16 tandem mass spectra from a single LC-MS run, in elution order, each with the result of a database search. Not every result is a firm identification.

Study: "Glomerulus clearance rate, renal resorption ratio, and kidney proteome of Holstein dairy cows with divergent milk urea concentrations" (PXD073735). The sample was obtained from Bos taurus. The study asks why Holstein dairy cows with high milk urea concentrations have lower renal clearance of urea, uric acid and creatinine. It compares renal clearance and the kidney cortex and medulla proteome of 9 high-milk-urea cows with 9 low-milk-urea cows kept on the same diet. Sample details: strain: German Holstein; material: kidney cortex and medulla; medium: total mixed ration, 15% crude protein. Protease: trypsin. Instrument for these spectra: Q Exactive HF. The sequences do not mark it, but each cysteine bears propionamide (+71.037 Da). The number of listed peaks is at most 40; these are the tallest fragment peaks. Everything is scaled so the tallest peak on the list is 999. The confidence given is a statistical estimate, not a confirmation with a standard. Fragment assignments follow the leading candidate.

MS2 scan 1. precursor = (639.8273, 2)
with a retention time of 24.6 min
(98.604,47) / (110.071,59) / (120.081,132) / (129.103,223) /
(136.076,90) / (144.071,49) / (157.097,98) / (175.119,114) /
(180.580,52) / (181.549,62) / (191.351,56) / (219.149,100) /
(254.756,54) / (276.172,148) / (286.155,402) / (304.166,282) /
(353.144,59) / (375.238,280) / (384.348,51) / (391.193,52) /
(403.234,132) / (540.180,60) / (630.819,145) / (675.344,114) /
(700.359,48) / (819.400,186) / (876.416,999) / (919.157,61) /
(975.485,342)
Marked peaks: y1 +R 175.119, y3 +SE 391.193, y6 +GQV 675.344, y8 +GS 819.400, y9 +G 876.416, b1 +[Formyl]-K 157.097, b2 +F 304.166, b3 +V 403.234, b10 975.485, b2-H2O 286.155, a1 129.103, a2 276.172, a3 375.238, precursor-H2O^2 630.819, immonium F 120.081
Proposed peptides:
1. [Formyl]-KFVGGSGQVSER (confidence 0.85)
Mods: formylation on the N-terminus | Theoretical neutral mass: 1277.6364 Da | Precursor mass error: +2.8 ppm | Explained intensity: 81%

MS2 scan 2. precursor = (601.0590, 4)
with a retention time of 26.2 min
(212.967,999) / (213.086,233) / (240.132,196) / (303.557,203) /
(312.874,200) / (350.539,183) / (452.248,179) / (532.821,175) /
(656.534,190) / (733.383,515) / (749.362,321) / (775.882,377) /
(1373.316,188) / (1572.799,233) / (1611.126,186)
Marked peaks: y7 733.383, y9^2 +AV 452.248, b14^2 749.362, b2-H2O 240.132, b15-H2O^2 775.882
Proposed peptides:
1. EKTGQEYKPGNPPAAVGQNISSK via the M+1 peak (confidence 0.60)

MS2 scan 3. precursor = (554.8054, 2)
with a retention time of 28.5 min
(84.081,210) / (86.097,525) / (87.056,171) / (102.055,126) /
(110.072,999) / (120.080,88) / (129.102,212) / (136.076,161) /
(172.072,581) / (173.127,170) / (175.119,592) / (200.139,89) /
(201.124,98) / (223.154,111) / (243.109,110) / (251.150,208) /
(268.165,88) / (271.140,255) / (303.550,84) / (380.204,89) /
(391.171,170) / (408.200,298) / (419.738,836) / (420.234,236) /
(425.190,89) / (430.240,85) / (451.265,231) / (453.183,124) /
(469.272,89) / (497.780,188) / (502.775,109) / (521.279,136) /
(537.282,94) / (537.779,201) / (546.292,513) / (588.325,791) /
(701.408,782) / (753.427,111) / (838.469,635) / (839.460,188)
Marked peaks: y1 +R 175.119, y3 +YL 451.265, y4 +H 588.325, y5 +L 701.408, y6 +H 838.469, y6^2 419.738, y7^2 +V 469.272, y8^2 +G 497.780, b2 +NG 172.072, b3 +V 271.140, b4 +H 408.200, b5 +L 521.279, b4-NH3 391.171, a1 87.056, a4 380.204, precursor-NH3^2 546.292, int HL-CO 223.154, int HL 251.150, immonium L/I 86.097, immonium H 110.072, immonium Y 136.076
Proposed peptides:
1. NGVHLHYLR (confidence 0.99)
Mods: none | Theoretical neutral mass: 1107.5938 Da | Precursor mass error: +2.2 ppm | Explained intensity: 77% | Protein match: Biphenyl hydrolase like (BPHL, F1MFG7) | Cleavage: one end was not made by the enzyme

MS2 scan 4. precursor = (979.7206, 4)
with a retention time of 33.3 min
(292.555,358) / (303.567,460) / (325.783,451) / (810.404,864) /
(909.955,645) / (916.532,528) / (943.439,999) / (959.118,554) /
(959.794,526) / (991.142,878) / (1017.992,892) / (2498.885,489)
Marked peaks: y15^2 810.404, y17^2 +AQ 909.955, y19^2 +SE 1017.992, y28^3 991.142, b8 943.439
Proposed peptides:
1. SLDQQKDQPPPSSSQQQSEAQGAEEPNPEALRSPPR via the M+2 peak (confidence 0.55)

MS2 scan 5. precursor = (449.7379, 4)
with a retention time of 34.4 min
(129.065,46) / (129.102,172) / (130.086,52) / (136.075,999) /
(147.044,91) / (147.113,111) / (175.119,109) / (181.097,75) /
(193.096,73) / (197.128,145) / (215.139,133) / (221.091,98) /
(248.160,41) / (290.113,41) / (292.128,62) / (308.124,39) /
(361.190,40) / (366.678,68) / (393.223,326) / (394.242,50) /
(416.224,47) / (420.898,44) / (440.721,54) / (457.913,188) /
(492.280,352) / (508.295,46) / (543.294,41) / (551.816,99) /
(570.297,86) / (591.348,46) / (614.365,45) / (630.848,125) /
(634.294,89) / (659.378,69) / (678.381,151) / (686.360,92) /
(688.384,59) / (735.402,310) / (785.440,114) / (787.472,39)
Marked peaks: y1 +R 175.119, y5 659.378, y6 +K 787.472, y6^2 394.242, y8^2 +DL 508.295, y9^2 +S 551.816, y11^2 +GT 630.848, y11^3 420.898, y9-NH3^2 543.294, y12-H2O^2 686.360, a2 215.139, immonium Y 136.075
Proposed peptides:
1. EIYQ[Deamidated]GTSDLKNELKR via the M+1 peak (confidence 0.40)
2. EIYQGTSDLKNELKR via the M+2 peak (confidence 0.15)
Either deamidation, or the instrument picked a heavier isotope.

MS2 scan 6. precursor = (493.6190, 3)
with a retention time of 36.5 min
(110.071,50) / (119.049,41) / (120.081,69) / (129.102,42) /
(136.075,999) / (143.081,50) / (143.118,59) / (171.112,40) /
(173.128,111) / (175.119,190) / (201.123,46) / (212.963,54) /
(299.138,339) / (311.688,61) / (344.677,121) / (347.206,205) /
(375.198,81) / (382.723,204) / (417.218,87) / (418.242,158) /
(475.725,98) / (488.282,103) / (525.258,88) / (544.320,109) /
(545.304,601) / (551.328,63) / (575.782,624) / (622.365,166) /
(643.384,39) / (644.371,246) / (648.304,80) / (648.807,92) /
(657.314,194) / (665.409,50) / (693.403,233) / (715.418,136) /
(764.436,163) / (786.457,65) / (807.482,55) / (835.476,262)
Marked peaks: y1 +R 175.119, y3 +AQ[Deamidated] 375.198, y4 +L 488.282, y5 +G 545.304, y6 +V 644.371, b5 551.328, b6 +A 622.365, b6^2 311.688, b7 +A 693.403, b7^2 347.206, b8 +A 764.436, b8^2 382.723, b9 +A 835.476, b9^2 418.242, b12-NH3^2 544.320, a7 665.409, a9 807.482, int AA 143.081, int VA-CO 143.118, int VA 171.112
Proposed peptides:
1. TRPPVAAAAVGLAQ[Deamidated]R (confidence 0.98)
Mods: deamidation on Q14 | Theoretical neutral mass: 1477.8365 Da | Precursor mass error: -0.9 ppm | Explained intensity: 48% | Protein match: Medium-chain specific acyl-CoA dehydrogenase, mitochondrial (ACADM, Q3SZB4)

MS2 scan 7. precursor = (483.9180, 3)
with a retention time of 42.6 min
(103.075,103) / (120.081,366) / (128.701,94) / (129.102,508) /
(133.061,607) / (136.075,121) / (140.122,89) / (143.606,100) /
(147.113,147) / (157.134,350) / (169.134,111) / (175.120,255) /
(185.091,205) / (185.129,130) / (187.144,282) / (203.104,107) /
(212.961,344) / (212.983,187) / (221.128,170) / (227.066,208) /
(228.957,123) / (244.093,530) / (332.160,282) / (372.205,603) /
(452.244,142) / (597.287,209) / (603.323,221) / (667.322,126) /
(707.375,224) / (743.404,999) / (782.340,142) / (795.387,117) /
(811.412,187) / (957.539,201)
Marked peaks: y1 +R 175.120, y6 743.404, y6^2 372.205, y8 +TL 957.539, y10^2 +FT 603.323, b2 +DQ 244.093, b2-NH3 227.066, immonium F 120.081
Proposed peptides:
1. DQFTTLPEVKDR via the M+1 peak (confidence 0.80)

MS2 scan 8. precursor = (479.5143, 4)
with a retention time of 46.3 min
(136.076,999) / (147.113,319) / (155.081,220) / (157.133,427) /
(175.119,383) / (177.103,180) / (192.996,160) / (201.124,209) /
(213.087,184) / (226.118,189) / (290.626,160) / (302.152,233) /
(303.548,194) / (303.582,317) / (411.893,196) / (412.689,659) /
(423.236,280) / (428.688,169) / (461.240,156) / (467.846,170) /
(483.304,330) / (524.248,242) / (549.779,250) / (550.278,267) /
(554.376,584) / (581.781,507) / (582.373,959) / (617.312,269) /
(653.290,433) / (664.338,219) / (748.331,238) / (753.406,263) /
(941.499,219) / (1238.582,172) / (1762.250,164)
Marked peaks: y1 +K 147.113, y6 748.331, y10^2 581.781, b4 483.304, b5 +V 582.373, y9-H2O^2 524.248, y10-CH4SO^2 549.779, a5 554.376, int APG 226.118, int PGF 302.152, y10-CH4SO^2 iso1 550.278
Proposed peptides:
1. IRVNVVAPGFIHTDM[Oxidation]TK via the M+1 peak (confidence 0.90)
Mods: oxidation on M15 | Theoretical neutral mass: 1913.0193 Da | Explained intensity: 38% | Protein match: 3-oxoacyl-[acyl-carrier-protein] reductase (CBR4, A4IFA7)

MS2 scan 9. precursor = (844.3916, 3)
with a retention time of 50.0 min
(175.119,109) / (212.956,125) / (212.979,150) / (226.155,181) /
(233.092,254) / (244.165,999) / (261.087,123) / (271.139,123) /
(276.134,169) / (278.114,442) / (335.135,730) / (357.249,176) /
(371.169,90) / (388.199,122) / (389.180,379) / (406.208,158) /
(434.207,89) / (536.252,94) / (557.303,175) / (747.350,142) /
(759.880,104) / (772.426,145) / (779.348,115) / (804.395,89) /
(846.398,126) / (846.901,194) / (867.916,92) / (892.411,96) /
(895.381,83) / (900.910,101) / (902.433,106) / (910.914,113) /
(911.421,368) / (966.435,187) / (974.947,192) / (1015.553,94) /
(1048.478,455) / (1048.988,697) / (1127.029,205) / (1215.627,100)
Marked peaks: y2 +PK 244.165, y3 +L 357.249, y7 772.426, y9 +DK 1015.553, y11 +AE 1215.627, y14^2 +CCQ 846.398, y15^2 +E 910.914, y16^2 +Q 974.947, y17^2 +F 1048.478, b2 +YN 278.114, b3 +G 335.135, b4 +V 434.207, y2-H2O 226.155, y16-NH3^2 966.435, b2-NH3 261.087, a4 406.208, int NGV 271.139, int FQ 276.134, y14^2 iso1 846.901, y15^2 iso1 911.421, y17^2 iso1 1048.988
Proposed peptides:
1. YNGVFQECCQAEDKGACLLPK via the M+2 peak (confidence 0.99)
Mods: only the fixed ones | Theoretical neutral mass: 2528.1498 Da | Explained intensity: 69% | Protein match: Albumin (ALB, P02769)

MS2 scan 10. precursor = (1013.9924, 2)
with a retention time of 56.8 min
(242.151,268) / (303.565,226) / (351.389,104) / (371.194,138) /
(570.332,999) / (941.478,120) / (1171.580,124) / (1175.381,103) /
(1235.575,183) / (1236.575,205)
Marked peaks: y5 570.332, y9 941.478, y11 +FM[Oxidation] 1235.575, b2 +LQ 242.151, b3 +E 371.194, y11-CH4SO 1171.580, y11 iso1 1236.575
Proposed peptides:
1. LQEYGSIFM[Oxidation]GAQDPGLQR via the M+1 peak (confidence 0.90)
Mods: oxidation on M9 | Theoretical neutral mass: 2024.9626 Da | Explained intensity: 82% | Protein match: WASH complex subunit 1 (WASHC1, A7Z063)

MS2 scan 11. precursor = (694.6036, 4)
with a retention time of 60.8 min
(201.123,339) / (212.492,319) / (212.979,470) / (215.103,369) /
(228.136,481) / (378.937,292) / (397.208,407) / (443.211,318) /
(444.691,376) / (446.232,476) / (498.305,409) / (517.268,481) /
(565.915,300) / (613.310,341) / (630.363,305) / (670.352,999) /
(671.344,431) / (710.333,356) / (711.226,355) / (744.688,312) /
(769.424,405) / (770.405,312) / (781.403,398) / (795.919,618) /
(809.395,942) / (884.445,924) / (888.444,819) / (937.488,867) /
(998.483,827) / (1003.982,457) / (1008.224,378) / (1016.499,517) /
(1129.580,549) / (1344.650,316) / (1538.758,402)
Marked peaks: y4 498.305, y6 +GD 670.352, y7 +V 769.424, y8 +D 884.445, y9 +N 998.483, y17^3 613.310, b5 710.333, b6 +V 809.395, b7 +K 937.488, b14^2 795.919, a6 781.403, int PIAD 397.208
Proposed peptides:
1. YFRDQVKPIADSLGWNDVGDHLTK via the M+1 peak (confidence 0.85)
Mods: none | Theoretical neutral mass: 2773.3824 Da | Explained intensity: 44% | Protein match: Glutamyl aminopeptidase (ENPEP, Q32LQ0)

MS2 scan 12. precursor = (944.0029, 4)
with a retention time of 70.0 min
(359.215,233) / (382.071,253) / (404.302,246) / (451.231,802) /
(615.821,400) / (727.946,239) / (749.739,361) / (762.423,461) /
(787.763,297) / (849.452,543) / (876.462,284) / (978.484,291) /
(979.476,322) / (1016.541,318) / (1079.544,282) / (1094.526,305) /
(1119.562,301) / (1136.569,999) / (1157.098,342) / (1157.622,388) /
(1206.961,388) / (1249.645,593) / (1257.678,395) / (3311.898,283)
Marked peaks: y7 762.423, y8 +S 849.452, y9 +E 978.484, y10 +T 1079.544, y11 +G 1136.569, y12 +L 1249.645, b6 451.231, b23^3 749.739, y11-NH3 1119.562
Proposed peptides:
1. GPPGAAPSATQITVVLPHSSHQLLYLGTESGNVFAVR via the M+1 peak (confidence 0.55)

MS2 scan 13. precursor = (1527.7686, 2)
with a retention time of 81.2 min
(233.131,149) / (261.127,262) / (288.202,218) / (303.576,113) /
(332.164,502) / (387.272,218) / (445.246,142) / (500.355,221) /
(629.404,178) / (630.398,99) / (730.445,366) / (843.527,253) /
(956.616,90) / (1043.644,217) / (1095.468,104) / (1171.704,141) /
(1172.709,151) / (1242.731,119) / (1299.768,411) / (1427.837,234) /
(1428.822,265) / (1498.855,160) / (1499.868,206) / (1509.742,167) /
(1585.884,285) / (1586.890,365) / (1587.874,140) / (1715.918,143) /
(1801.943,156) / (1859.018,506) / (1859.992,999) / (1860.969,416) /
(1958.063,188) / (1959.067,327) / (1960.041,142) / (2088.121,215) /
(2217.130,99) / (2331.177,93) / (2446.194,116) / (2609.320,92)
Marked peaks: y2 +LR 288.202, y3 +V 387.272, y4 +L 500.355, y5 +E 629.404, y6 +T 730.445, y7 +L 843.527, y8 +L 956.616, y9 +S 1043.644, y10 +Q 1171.704, y11 +A 1242.731, y12 +G 1299.768, y13 +Q 1427.837, y14 +A 1498.855, y15 +S 1585.884, y17 +SE 1801.943, y18 +G 1859.018, y19 +V 1958.063, b2 +M[Oxidation]I 261.127, b3 +A 332.164, b4 +L 445.246, b9 1095.468, a2 233.131, y10 iso1 1172.709, y14 iso1 1499.868, y15 iso1 1586.890, y19 iso1 1959.067
Proposed peptides:
1. M[Oxidation]IALYDNEEVGSESAQGAQSLLTELVLR via the M+2 peak (confidence 0.60)
2. M[Oxidation]IALYDNEEVGSESAQ[Deamidated]GAQSLLTELVLR via the M+1 peak (confidence 0.35)
Either deamidation, or the instrument picked a heavier isotope.
Protein match: Aspartyl aminopeptidase (DNPEP, Q2HJH1)

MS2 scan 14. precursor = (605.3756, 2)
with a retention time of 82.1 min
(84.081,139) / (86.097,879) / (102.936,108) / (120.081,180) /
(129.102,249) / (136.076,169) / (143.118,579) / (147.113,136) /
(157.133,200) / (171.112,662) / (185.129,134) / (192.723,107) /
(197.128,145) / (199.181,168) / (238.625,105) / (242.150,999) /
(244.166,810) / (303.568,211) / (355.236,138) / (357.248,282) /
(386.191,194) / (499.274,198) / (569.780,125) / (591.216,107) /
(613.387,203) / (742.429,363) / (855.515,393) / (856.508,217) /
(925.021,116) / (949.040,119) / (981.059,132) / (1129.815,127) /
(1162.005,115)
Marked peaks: y1 +K 147.113, y2 +P 244.166, y3 +L 357.248, y5 +E[Methyl]L 613.387, y6 +E 742.429, y7 +L 855.515, b2 +GL 171.112, b3 +A 242.150, b4 +L 355.236, y1-H2O 129.102, a2 143.118, int LA-CO 157.133, int LA 185.129, int LEE[Methyl] 386.191, int LLEE[Methyl] 499.274, immonium K-NH3 84.081, immonium L/I 86.097
Proposed peptides:
1. GLALLEE[Methyl]LLPK (confidence 0.80)
2. GLALLE[Methyl]ELLPK (confidence 0.05)
The doubt is over which residue is modified.
Protein match: Mitochondrial fission 1 protein (FIS1, Q3T0I5)

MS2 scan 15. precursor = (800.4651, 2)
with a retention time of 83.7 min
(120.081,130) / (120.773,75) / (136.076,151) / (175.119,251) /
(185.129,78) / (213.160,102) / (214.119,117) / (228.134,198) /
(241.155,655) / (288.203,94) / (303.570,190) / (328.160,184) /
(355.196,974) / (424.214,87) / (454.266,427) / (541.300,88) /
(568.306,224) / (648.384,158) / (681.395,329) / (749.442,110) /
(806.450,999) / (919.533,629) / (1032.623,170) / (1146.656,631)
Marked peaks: y1 +R 175.119, y2 +I 288.203, y5 +FNV 648.384, y7 +GT 806.450, y8 +I 919.533, y9 +L 1032.623, y10 +N 1146.656, b2 +[Formyl]-VI 241.155, b3 +N 355.196, b4 +V 454.266, b5 +N 568.306, b6 +L 681.395, a2 213.160, int NV 214.119, int IN 228.134, int NVN 328.160, immonium F 120.081
Proposed peptides:
1. [Formyl]-VINVNLIGTFNVIR (confidence 0.90)
Mods: formylation on the N-terminus | Theoretical neutral mass: 1598.9144 Da | Precursor mass error: +0.8 ppm | Explained intensity: 89% | Protein match: 3-hydroxyacyl-CoA dehydrogenase type-2 (HSD17B10, O02691)

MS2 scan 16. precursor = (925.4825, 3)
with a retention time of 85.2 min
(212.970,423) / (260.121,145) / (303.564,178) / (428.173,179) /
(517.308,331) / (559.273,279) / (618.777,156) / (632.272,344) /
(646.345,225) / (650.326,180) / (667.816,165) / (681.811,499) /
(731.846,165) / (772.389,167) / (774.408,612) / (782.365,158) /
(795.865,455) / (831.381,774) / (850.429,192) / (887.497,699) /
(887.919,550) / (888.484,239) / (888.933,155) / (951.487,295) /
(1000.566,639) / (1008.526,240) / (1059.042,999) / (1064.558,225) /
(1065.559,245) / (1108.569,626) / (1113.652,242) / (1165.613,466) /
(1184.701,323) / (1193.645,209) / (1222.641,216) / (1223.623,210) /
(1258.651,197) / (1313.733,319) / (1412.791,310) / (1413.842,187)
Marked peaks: y4 517.308, y5 +E 646.345, y6 +Q 774.408, y7 +L 887.497, y8 +I 1000.566, y9 +L 1113.652, y10 +A 1184.701, y11 +E 1313.733, y12 +V 1412.791, y17^2 1008.526, y18^2 +T 1059.042, y19^2 +V 1108.569, y21^2 +DL 1222.641, b3 +TSA 260.121, b6 +ADL 559.273, b12^2 632.272, b13^2 +V 681.811, b15^2 +VE 795.865, b16^2 +A 831.381, b17^2 +L 887.919, b5-H2O 428.173
Proposed peptides:
1. TSAADLVTETDHVVEALILQELQTR plus a sodium ion in place of a proton (+21.982 Da), site not determined (confidence 0.90)
Protein match: Inositol-1-monophosphatase (IMPA2, E1BPR2)